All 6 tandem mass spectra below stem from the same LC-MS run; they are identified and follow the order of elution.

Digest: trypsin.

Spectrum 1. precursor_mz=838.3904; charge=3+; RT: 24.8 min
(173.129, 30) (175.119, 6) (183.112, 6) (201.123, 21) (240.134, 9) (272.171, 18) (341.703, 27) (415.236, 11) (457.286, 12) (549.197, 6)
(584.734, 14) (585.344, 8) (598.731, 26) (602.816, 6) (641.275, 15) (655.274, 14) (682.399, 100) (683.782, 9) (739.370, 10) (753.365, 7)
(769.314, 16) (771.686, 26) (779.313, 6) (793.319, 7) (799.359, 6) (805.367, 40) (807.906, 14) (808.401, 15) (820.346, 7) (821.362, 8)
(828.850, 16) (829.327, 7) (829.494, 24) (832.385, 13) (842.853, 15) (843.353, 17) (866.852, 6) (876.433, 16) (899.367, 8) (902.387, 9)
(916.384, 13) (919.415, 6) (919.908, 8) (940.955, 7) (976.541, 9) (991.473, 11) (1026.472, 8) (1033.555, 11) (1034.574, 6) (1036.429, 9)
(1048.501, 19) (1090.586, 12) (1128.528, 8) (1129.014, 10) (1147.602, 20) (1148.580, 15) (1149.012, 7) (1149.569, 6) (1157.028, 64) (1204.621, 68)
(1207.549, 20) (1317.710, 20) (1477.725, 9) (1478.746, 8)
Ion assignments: y1 175.119, y2 272.171, y4 457.286, y5 585.344, y6 682.399, y6(2+) 341.703, y7(2+) 415.236, y8 976.541, y9 1033.555, y10 1090.586, y11 1147.602, y12 1204.621, y12(2+) 602.816, y13 1317.710, y14 1477.725, y14(2+) 739.370, y15(2+) 807.906, y16(2+) 876.433, y17(2+) 940.955, y18(2+) 991.473, y19(2+) 1048.501, y20(2+) 1128.528, y21(2+) 1157.028, y21(3+) 771.686, y22(2+) 1207.549, y22(3+) 805.367, b2 201.123, b8 899.367, b9 1036.429, b10(2+) 598.731, b11(2+) 655.274, b12(2+) 683.782, b15(2+) 769.314, b16(2+) 842.853, b17(2+) 916.384, b2-18 183.112, b3-18 240.134, a2 173.129, prec-18(3+) 832.385, y15(2+) isotope 808.401, b16(2+) isotope 843.353
Top hit: VTGC(+57.02)NTEHHC(+57.02)IGGGGFFPQGKPR
How sure: 0.99
Could also be: none close
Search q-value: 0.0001; Residues the ladder does not order: G20-K21

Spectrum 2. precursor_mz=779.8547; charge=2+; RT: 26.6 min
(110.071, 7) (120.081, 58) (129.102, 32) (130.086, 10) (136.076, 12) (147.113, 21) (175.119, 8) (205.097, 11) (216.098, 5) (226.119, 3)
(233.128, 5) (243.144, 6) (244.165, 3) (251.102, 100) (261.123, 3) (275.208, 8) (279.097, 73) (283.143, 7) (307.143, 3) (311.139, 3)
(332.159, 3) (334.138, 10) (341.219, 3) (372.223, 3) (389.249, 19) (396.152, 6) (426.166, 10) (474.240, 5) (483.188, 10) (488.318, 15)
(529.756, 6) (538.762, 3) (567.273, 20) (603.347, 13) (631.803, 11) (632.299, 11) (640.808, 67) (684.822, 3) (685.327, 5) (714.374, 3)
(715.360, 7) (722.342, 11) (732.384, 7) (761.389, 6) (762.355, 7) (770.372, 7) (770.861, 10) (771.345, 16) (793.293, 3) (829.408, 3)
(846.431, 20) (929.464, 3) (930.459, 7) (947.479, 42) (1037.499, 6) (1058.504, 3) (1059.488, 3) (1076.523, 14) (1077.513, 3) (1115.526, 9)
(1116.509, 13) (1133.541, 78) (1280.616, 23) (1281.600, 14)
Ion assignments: y1 147.113, y2 275.208, y3 389.249, y4 488.318, y5 603.347, y6 732.384, y7 846.431, y8 947.479, y8(2+) 474.240, y9 1076.523, y9(2+) 538.762, y10 1133.541, y10(2+) 567.273, y11 1280.616, y11(2+) 640.808, y12(2+) 722.342, b2 279.097, b3 426.166, b4 483.188, y1-18 129.102, y1-17 130.086, y3-17 372.223, y6-18 714.374, y6-17 715.360, y7-17 829.408, y8-18 929.464, y8-17 930.459, y9-18 1058.504, y9-17 1059.488, y9-18(2+) 529.756, y10-18 1115.526, y10-17 1116.509, y11-18(2+) 631.803, y11-17(2+) 632.299, a2 251.102, prec-17(2+) 771.345, internal FG 205.097, internal TN 216.098, internal NK 243.144, internal YF-28 283.143, internal YF 311.139, internal FGE 334.138, imm F 120.081, imm Y 136.076
Top hit: DYFGETNEDVNKK
How sure: 0.99
Could also be: none close
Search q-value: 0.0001; Residues the ladder does not order: none

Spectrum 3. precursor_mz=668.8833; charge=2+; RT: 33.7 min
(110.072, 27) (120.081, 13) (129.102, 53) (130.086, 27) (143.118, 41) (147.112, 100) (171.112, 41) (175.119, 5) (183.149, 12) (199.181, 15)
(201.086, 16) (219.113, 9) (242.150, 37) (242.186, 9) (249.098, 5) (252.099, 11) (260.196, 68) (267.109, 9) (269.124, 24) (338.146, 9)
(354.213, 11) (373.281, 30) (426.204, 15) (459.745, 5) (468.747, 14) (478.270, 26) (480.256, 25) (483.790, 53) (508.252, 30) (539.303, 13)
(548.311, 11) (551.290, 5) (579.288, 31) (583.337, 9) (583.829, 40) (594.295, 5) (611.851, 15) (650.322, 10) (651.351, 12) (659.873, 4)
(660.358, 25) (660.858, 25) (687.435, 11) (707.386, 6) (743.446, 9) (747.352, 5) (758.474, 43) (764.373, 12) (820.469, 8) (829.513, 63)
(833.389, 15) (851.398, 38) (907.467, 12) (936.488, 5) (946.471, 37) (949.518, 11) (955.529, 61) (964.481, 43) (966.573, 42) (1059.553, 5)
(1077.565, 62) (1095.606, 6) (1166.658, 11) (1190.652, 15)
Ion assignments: y1 147.112, y2 260.196, y3 373.281, y6 687.435, y7 758.474, y8 829.513, y9 966.573, y9(2+) 483.790, y10 1095.606, y10(2+) 548.311, y11 1166.658, y11(2+) 583.829, b2 171.112, b3 242.150, b5 508.252, b6 579.288, b7 650.322, b8 764.373, b9 851.398, b9(2+) 426.204, b10 964.481, b11 1077.565, b12 1190.652, y1-18 129.102, y1-17 130.086, y2-18 242.186, y10-18(2+) 539.303, b9-18 833.389, b10-18 946.471, b11-18 1059.553, a2 143.118, a5 480.256, a6 551.290, a10 936.488, prec-18(2+) 659.873, internal AE 201.086, internal EH-18 249.098, internal EH 267.109, internal AEH 338.146, imm H 110.072
Top hit: GIAEHAANSILIK
How sure: 0.99
Could also be: none close
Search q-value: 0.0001; Residues the ladder does not order: G1-I2

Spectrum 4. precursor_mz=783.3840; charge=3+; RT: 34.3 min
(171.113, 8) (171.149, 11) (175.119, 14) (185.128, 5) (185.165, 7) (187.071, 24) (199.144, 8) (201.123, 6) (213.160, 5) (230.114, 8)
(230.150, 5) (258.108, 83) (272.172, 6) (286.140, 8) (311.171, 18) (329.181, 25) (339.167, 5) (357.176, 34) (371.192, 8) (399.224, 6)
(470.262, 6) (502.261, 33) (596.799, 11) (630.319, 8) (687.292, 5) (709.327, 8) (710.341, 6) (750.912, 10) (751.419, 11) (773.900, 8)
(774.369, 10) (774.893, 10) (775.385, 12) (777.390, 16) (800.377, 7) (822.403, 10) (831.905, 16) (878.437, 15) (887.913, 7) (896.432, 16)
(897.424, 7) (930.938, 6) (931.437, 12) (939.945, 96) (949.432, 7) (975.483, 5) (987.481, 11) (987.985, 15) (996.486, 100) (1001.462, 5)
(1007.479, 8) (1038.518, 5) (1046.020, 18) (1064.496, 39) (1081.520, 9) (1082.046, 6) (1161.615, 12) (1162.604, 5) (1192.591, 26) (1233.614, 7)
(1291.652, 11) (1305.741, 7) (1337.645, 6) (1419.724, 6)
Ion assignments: y1 175.119, y4 502.261, y5 630.319, y6 777.390, y7 878.437, y8 1007.479, y9 1064.496, y10 1192.591, y10(2+) 596.799, y11 1291.652, y12 1419.724, y13(2+) 774.893, y14(2+) 831.905, y15(2+) 896.432, y16(2+) 939.945, y17(2+) 996.486, y18(2+) 1046.020, b2 187.071, b3 258.108, b4 357.176, b5 470.262, b8 800.377, y15-17(2+) 887.913, y16-18(2+) 930.938, y16-17(2+) 931.437, y17-18(2+) 987.481, b4-18 339.167, a3 230.114, a4 329.181, internal AV 171.113, internal VL-28 185.165, internal LS 201.123, internal VL 213.160, internal DAV 286.140, internal DAVL 399.224, y17-18(2+) isotope 987.985
Top hit: ADAVLSENEQVKGETFQPTER
How sure: 0.99
Could also be: none close
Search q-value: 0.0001; Residues the ladder does not order: A1-D2, P18-E20

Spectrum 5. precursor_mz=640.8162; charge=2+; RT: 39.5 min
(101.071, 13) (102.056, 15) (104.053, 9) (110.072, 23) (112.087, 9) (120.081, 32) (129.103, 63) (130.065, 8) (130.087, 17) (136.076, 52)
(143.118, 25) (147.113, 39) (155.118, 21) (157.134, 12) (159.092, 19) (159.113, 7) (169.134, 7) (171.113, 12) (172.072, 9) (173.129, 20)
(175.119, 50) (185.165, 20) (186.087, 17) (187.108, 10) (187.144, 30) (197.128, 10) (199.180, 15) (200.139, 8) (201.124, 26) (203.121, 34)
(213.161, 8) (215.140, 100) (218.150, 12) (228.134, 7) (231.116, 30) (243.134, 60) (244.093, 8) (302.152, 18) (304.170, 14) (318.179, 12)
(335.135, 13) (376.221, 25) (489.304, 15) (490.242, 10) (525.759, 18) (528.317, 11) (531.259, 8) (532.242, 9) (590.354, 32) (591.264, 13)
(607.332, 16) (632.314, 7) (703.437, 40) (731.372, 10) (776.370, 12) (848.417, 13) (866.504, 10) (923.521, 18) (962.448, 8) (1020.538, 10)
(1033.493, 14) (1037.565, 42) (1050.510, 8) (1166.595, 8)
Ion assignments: y1 175.119, y4 607.332, y7(2+) 490.242, y8 1050.510, y8(2+) 525.759, b2 231.116, b3 302.152, y6-17 776.370, y7-17 962.448, y8-17 1033.493, a2 203.121, imm E 102.056, imm M 104.053, imm R-17 112.087, imm F 120.081, imm W 159.092
Top hit: VMAWADEFRR
How sure: 0.90
Could also be: none close
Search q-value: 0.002; Residues the ladder does not order: V1-M2, W4-D6, E7-R9
Another precursor seems to contribute: LENGYLTISAAK [z=2] - y1 147.113, y2 218.150, b2 243.134, y4 376.221, y5 489.304, y6 590.354, y7 703.437, y8 866.504, y9 923.521, y10 1037.565

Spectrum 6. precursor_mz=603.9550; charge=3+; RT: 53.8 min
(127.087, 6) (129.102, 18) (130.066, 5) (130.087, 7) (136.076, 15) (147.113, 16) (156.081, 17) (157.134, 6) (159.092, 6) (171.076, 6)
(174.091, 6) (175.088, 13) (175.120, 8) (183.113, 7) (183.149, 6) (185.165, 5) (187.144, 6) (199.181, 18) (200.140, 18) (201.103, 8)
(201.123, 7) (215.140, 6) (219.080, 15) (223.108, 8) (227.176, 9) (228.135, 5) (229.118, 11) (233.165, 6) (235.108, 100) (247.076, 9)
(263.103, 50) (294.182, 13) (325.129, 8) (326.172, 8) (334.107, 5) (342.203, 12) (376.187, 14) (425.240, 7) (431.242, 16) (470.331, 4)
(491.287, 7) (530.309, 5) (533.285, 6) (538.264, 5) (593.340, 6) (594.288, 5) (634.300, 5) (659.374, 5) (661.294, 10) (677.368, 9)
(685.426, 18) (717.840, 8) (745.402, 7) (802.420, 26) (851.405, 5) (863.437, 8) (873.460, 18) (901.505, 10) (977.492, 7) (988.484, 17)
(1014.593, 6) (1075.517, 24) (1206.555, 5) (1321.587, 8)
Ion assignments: y1 147.113, y2 294.182, y6 745.402, y7 802.420, y8 873.460, y9 988.484, y10 1075.517, y10(2+) 538.264, y11 1206.555, y12 1321.587, y12(2+) 661.294, y13(2+) 717.840, b2 263.103, b3 376.187, y1-18 129.102, y1-17 130.087, a2 235.108, internal LL-28 199.181, internal QV-28 200.140, internal LD-28 201.123, internal MS 219.080, internal LL 227.176, internal QV 228.135, internal LD 229.118, internal DM 247.076, internal DMS 334.107, internal LLD 342.203
Top hit: DFLLDMSDAGAQVH(+15.99)FK
How sure: 0.98
Could also be: none close
Residues the ladder does not order: D1-F2, A11-H14